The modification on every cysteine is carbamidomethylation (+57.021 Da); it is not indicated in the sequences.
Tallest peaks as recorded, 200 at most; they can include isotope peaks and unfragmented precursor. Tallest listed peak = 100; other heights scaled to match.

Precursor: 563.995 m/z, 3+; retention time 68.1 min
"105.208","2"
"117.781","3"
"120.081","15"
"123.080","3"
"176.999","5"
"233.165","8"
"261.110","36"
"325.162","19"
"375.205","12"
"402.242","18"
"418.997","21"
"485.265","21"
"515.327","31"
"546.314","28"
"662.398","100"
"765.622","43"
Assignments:
402.242: y3
515.327: y4
662.398: y5
375.205: int. FLN
120.081: imm(F)
Top hit: VAAFLAAVDAVFLNLR [60%]

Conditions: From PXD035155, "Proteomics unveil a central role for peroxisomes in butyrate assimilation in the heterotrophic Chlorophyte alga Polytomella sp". The sample analysed here came from Polytomella sp. SAG 198.80. Digestion: trypsin. Spectra were acquired on Q Exactive HF.